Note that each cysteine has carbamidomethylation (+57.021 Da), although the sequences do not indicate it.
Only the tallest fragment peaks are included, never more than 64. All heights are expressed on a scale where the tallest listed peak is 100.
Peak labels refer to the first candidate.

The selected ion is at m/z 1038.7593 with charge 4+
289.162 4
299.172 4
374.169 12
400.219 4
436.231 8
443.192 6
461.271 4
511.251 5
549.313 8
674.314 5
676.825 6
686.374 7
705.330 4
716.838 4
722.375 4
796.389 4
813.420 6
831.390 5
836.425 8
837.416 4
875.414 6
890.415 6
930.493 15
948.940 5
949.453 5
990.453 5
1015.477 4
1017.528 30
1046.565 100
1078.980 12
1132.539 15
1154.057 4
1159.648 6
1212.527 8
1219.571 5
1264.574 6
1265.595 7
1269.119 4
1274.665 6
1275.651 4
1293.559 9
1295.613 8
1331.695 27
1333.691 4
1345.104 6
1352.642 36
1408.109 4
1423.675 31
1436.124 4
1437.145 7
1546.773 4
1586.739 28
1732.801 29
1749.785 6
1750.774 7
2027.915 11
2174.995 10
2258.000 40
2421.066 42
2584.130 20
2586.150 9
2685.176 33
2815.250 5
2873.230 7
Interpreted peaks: [(374.169, "int PFE"), (461.271, "y(4)"), (705.330, "int PFESLM"), (716.838, "b(12)(2+)"), (722.375, "y(6)"), (831.390, "b(15)(2+)"), (836.425, "y(7)"), (890.415, "b(7)"), (1046.565, "y(9)"), (1132.539, "b(9)-H2O"), (1159.648, "y(10)"), (1264.574, "b(10)"), (1274.665, "y(11)"), (1295.613, "b(24)-NH3(2+)"), (1331.695, "y(12)"), (1352.642, "b(25)-H2O(2+)"), (1732.801, "b(16)"), (2174.995, "b(20)-H2O")]
Shortlist:
- WESSMLRPYNPATGAAPFESLMVADVGDIPINNFNISK [0.90]
Modified residues: none | Monoisotopic mass: 4151.0132 Da | Share of listed intensity explained: 39% | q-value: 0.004 | Protein's organism: Nematostella vectensis | Residues the ladder does not order: W1-R7, P8-N10, P11-A12, T13-A15, P17-V26, P30-I31, N33-F34, N35-K38

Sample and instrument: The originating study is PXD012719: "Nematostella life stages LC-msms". Source species: Nematostella vectensis. Digestion was done with trypsin. Recorded on Q Exactive. These are deconvoluted peaks, so an ion of higher charge, the precursor included, can appear at its 1+ m/z.